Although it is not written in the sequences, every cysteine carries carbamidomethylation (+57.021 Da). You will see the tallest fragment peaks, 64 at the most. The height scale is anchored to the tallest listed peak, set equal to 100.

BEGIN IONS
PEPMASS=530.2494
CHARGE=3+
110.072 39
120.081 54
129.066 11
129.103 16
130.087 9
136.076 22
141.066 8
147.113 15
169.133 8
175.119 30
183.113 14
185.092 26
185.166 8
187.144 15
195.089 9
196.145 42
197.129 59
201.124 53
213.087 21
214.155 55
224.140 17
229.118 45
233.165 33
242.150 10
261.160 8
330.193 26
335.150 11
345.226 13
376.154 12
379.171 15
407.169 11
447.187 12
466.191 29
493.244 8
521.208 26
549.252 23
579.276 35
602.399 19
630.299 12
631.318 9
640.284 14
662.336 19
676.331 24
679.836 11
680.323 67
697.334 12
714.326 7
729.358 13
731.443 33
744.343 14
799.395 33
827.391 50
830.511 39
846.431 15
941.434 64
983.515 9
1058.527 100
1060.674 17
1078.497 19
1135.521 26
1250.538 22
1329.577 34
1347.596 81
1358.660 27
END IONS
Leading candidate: QLPDGHNFTLMCR
ID confidence: confident
PTMs: only the fixed ones; Intensity explained: 47%; Backbone bonds with an ion: 11 of 12; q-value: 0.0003; Neutral mass: 1587.726 Da
Assignments:
110.072,immonium H
120.081,immonium F
175.119,y1
185.092,internal PD-CO
195.089,internal GH
213.087,internal PD
214.155,a2
224.140,b2-H2O
242.150,b2
335.150,y2
407.169,internal PDGH
466.191,y3
493.244,b5-H2O
521.208,internal PDGHN
579.276,y4
630.299,b6-H2O
680.323,y5
744.343,b7-H2O
827.391,y6
941.434,y7
1078.497,y8
1135.521,y9
1250.538,y10
1329.577,y11-H2O
1347.596,y11

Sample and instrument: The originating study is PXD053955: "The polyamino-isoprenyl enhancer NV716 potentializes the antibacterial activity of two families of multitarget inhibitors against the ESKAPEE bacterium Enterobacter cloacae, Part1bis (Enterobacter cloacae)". Taxon: Enterobacter cloacae. Recorded for this sample: strain: ATCC 23355; material: cell lysate; extract: streptavidin enrichment of click-labelled proteins. Peptides were generated by digestion with trypsin. MS instrument: Q Exactive Plus. Fragments with a clear isotope pattern were recalculated as singly charged ions.